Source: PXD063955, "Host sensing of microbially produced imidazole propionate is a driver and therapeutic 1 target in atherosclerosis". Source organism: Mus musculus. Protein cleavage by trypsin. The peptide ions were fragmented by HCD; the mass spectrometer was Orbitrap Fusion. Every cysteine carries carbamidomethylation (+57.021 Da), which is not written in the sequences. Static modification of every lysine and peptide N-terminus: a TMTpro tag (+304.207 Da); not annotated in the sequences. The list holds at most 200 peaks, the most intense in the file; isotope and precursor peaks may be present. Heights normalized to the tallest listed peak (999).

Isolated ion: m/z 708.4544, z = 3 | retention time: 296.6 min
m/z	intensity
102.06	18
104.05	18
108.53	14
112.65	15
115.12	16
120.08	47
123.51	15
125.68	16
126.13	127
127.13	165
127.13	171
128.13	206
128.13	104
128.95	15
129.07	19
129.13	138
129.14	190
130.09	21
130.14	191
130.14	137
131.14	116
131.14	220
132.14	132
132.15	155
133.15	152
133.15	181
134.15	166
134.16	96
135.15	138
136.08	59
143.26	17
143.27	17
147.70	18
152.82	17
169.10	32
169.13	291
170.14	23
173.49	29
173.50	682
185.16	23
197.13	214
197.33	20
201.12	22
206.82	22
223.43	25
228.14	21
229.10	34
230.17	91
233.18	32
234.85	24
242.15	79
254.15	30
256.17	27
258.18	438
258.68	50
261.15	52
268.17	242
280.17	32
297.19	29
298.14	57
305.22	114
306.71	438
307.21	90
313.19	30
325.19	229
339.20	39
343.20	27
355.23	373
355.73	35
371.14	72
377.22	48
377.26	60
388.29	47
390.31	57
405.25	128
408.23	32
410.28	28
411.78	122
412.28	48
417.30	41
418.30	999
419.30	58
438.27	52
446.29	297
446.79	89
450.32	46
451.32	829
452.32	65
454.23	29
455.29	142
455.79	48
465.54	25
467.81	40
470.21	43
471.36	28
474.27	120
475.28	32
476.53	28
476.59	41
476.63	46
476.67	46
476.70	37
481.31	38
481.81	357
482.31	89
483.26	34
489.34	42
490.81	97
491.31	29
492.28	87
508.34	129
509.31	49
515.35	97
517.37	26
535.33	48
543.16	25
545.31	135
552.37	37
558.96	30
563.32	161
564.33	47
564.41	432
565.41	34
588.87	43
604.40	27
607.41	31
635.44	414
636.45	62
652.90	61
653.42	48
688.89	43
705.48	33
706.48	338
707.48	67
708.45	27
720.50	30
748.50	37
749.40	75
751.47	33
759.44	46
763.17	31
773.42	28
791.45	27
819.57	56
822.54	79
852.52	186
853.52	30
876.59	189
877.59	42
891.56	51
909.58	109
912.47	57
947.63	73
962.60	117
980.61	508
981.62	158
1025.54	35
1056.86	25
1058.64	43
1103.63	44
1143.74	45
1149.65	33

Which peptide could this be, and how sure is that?
- LPPPLSAPVAGLAALK - 99%

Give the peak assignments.
reporter (126.13), reporter (127.13), reporter (127.13), reporter (128.13), reporter (128.13), reporter (129.13), reporter (129.14), reporter (130.14), reporter (130.14), reporter (131.14), reporter (131.14), reporter (132.14), reporter (132.15), reporter (133.15), reporter (133.15), reporter (134.15), reporter (134.16), reporter (135.15), internal VAG (228.14), internal AGL (242.15), internal LAA (256.17), internal APV (268.17), cleaved tag (305.22), internal AGLA (313.19), internal PVAG (325.19), internal APVA (339.20), a(1) (390.31), internal PPPL (405.25), b(1) (418.30), b(1) isotope (419.30), internal PVAGL (438.27), y(1) (451.32), y(1) isotope (452.32), internal PPPLS (492.28), internal PVAGLA (509.31), b(2) (515.35), internal PPPLSA (563.32), internal PPPLSA isotope (564.33), y(2) (564.41), y(2) isotope (565.41), y(3) (635.44), y(3) isotope (636.45), y(4) (706.48), y(4) isotope (707.48), y(5) (819.57), b(5) (822.54), y(6) (876.59), y(6) isotope (877.59), b(6)-H2O (891.56), b(6) (909.58), y(7) (947.63), b(7)-H2O (962.60), b(7) (980.61), b(7) isotope (981.62), y(9) (1143.74)